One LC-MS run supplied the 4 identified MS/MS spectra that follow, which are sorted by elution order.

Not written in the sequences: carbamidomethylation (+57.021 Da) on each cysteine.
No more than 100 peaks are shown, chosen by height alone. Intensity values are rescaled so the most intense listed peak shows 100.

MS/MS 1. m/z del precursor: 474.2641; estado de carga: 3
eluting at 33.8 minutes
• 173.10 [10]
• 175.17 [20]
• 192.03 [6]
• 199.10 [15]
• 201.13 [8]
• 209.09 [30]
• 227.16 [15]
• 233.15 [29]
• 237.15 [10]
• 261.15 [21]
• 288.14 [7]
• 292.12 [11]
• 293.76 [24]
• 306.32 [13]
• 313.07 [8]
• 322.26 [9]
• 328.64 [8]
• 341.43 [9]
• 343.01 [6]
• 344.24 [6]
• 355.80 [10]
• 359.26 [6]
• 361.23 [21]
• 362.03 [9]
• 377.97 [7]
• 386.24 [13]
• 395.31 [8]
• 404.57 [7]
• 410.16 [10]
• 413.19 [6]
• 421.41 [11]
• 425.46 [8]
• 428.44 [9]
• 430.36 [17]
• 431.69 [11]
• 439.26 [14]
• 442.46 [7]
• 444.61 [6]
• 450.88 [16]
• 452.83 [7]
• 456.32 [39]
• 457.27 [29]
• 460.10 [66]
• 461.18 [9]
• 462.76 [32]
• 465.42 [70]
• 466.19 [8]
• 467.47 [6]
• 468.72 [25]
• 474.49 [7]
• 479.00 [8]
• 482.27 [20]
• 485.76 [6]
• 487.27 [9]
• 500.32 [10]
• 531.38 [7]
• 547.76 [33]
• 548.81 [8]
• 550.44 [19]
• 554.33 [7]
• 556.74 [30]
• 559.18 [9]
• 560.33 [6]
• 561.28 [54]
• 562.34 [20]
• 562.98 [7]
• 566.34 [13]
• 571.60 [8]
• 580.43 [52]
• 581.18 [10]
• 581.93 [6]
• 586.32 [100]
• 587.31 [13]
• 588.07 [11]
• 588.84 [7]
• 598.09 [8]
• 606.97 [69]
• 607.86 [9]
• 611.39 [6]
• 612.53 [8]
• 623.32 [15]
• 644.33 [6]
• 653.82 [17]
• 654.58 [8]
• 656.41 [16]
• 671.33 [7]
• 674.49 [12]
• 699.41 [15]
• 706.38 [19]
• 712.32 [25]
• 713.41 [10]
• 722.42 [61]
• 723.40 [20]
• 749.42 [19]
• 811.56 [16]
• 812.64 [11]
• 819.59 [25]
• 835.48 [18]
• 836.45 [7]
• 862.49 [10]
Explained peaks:
* 175.17 = y1 +R
* 586.32 = y4 +PWK
* 699.41 = y5 +L
* 428.44 = y7++ +GV
* 485.76 = y8++ +N[Deamidated]
* 550.44 = y9++ +E
* 606.97 = y10++ +L
* 209.09 = b2 +AH
* 322.26 = b3 +L
* 566.34 = b5 +EN[Deamidated]
* 623.32 = b6 +G
* 722.42 = b7 +V
* 835.48 = b8 +L
* 587.31 = y4 M+1
* 723.40 = b7 M+1
* 836.45 = b8 M+1
Top hit: AHLEN[Deamidated]GVLPWKR - 98%
PTMs: deamidation on N5
Chemical formula: C65H101N19O17
Monoisotopic mass: 1419.7623 Da
Cleavages seen: 8 of 11
Observed mass: 1419.770 Da
Order not shown by the fragments: A1-H2, P9-K11

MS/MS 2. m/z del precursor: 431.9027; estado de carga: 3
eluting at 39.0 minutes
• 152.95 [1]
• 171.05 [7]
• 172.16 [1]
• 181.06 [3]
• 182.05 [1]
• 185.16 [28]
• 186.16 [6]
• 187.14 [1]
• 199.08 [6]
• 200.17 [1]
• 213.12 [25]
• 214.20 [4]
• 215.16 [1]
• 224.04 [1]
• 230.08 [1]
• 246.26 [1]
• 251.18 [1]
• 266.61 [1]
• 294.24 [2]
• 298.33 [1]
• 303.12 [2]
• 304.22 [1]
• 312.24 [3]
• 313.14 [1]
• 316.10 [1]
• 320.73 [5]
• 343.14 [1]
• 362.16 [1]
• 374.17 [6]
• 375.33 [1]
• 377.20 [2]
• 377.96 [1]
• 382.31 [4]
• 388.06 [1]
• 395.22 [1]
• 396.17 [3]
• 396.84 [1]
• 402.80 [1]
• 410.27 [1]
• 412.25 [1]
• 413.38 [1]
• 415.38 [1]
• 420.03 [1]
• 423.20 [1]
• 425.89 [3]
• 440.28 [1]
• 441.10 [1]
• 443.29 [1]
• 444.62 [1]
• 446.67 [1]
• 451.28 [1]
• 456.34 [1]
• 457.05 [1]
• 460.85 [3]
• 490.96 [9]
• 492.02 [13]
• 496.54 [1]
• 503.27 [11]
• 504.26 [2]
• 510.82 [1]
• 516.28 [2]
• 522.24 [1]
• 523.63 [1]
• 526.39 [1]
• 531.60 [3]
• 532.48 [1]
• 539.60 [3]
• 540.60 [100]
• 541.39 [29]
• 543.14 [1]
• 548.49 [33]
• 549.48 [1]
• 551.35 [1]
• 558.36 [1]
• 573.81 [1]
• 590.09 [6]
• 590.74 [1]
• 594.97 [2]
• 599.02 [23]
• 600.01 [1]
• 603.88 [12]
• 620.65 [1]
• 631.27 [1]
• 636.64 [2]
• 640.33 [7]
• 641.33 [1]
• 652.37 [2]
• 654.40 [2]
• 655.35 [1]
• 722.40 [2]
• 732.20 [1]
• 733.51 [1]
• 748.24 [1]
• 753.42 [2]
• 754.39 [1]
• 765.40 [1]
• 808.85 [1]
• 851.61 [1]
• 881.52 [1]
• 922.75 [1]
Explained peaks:
* 303.12 = y3 +GAR
* 374.17 = y4 +A
* 503.27 = y5 +E
* 640.33 = y6 +H
* 320.73 = y6++
* 492.02 = y9++ +TQL
* 548.49 = y10++ +L
* 599.02 = y11++ +T
* 199.08 = b2 +PT
* 312.24 = b3 +L
* 460.85 = b8++
* 181.06 = b2-H2O
* 294.24 = b3-H2O
* 171.05 = a2
* 425.89 = prec-H2O+++
* 375.33 = y4 M+1
* 504.26 = y5 M+1
* 641.33 = y6 M+1
Top hit: PTLTQLHEAGAR - 99%
PTMs: none
Chemical formula: C55H92N18O18
Monoisotopic mass: 1292.6837 Da
Cleavages seen: 7 of 11
Observed mass: 1292.686 Da
Order not shown by the fragments: T4-L6, G10-R12

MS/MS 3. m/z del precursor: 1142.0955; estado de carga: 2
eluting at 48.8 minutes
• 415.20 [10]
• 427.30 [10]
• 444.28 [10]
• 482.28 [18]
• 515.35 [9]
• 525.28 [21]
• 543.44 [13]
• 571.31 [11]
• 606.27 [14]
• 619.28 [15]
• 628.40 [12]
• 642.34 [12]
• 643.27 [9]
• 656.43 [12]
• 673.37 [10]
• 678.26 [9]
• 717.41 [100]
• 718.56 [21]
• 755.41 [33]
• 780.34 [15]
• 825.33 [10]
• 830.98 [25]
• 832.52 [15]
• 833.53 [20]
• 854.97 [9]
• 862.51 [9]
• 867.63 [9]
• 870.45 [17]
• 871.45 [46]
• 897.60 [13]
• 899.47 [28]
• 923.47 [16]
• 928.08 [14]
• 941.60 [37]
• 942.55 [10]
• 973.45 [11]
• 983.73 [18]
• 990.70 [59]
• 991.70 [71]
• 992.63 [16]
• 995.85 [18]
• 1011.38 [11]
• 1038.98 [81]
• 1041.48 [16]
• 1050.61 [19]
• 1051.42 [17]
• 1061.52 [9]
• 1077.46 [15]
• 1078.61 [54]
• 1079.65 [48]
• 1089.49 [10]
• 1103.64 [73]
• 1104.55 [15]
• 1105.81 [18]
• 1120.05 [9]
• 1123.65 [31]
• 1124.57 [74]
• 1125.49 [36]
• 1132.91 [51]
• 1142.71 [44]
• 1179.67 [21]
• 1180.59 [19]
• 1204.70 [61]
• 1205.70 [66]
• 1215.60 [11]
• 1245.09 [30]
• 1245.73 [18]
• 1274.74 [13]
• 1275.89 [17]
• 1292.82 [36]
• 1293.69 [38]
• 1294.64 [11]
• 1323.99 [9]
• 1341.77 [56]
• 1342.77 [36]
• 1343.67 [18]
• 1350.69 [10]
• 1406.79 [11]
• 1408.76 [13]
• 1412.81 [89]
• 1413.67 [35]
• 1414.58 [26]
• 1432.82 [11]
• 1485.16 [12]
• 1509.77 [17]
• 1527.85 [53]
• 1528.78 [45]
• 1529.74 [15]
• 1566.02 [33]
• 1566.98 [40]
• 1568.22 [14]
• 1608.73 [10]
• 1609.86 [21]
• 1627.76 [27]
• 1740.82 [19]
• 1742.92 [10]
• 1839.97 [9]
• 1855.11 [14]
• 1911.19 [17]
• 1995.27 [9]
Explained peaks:
* 444.28 = y4
* 515.35 = y5 +A
* 717.41 = y7 +TT
* 832.52 = y8 +D
* 990.70 = y10 +GT
* 1103.64 = y11 +I
* 1204.70 = y12 +T
* 1341.77 = y13 +H
* 1412.81 = y14 +A
* 1527.85 = y15 +D
* 1855.11 = y18 +DLV
* 928.08 = y18++
* 543.44 = b4
* 656.43 = b5 +L
* 755.41 = b6 +V
* 941.60 = b8 +DA
* 1078.61 = b9 +H
* 1179.67 = b10 +T
* 1292.82 = b11 +I
* 1566.02 = b14 +GTD
* 427.30 = y4-NH3
* 1509.77 = y15-H2O
* 1609.86 = y16-NH3
* 525.28 = b4-H2O
* 1274.74 = b11-H2O
* 1432.82 = b13-H2O
* 628.40 = a5
* 1050.61 = a9
* 870.45 = b7 or y17++
* 1132.91 = prec-H2O++
* 718.56 = y7 M+1
* 942.55 = b8 M+1
* 1104.55 = y11 M+1
* 1180.59 = b10 M+1
* 1342.77 = y13 M+1
* 1413.67 = y14 M+1
* 1528.78 = y15 M+1
* 1566.98 = b14 M+1
Top hit: WLKDLVDAHTIGTDTTAATPR at M+1 - 99%
PTMs: none
Chemical formula: C100H160N28O33
Monoisotopic mass: 2281.1703 Da
Cleavages seen: 13 of 20
Observed mass: 2282.176 Da (M+1 peak)
Order not shown by the fragments: W1-K3, G12-T13, A18-R21

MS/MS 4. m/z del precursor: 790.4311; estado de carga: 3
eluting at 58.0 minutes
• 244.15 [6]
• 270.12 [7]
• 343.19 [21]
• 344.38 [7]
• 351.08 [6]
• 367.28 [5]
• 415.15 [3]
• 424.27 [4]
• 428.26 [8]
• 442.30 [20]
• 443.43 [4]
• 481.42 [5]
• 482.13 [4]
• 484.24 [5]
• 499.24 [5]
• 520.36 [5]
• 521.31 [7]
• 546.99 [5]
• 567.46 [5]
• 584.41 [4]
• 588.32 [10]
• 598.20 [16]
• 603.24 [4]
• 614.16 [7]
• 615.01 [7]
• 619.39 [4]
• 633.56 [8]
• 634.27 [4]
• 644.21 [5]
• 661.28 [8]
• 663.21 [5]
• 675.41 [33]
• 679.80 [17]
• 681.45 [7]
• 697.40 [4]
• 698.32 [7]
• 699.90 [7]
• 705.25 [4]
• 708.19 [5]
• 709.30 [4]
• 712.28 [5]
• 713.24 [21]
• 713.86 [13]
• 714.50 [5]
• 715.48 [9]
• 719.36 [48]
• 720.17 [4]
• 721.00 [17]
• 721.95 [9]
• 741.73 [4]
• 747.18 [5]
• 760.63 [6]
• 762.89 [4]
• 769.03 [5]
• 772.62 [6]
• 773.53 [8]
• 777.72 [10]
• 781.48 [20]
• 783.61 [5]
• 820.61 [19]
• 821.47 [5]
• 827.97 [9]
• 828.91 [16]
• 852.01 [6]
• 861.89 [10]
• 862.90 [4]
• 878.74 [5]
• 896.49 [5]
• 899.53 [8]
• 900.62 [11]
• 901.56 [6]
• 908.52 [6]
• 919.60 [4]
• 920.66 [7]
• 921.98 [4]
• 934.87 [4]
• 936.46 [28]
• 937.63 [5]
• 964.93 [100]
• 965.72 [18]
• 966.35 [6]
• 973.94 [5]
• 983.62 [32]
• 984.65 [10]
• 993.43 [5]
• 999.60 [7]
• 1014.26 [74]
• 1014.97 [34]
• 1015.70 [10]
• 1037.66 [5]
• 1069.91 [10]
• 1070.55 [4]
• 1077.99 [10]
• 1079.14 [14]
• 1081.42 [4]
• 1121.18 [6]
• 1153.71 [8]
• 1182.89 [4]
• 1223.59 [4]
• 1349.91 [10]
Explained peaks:
* 428.26 = y3 +RPR
* 714.50 = y7
* 584.41 = y11++
* 721.00 = y14++ +SAD
* 777.72 = y15++ +I
* 827.97 = y16++ +T
* 878.74 = y17++ +T
* 936.46 = y18++ +N[Deamidated]
* 964.93 = y19++ +G
* 1014.26 = y20++ +V
* 1077.99 = y21++ +Q
* 719.36 = y21+++
* 343.19 = b3 +TLQ
* 442.30 = b4 +V
* 499.24 = b5 +G
* 715.48 = b7 +N[Deamidated]T
* 828.91 = b16++
* 899.53 = b18++ +AA
* 908.52 = y9-H2O
* 424.27 = b4-H2O
* 698.32 = b7-NH3
* 713.24 = y21-H2O+++ or b14-H2O++
* 443.43 = b4 M+1
Top hit: TLQVGN[Deamidated]TTISADQIVLAAGSRPR - 85%
PTMs: deamidation on N6
Chemical formula: C100H173N31O35
Monoisotopic mass: 2368.2710 Da
Cleavages seen: 12 of 22
Observed mass: 2368.271 Da
Order not shown by the fragments: T1-L2, S10-D12, Q13-L16, G19-S20, R21-R23

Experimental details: Species sampled: Cutibacterium granulosum DSM 20700. The protease here was trypsin. Instrument: Orbitrap Fusion Lumos (fragmentation by CID). Expect fragment mass errors of up to 0.5 m/z.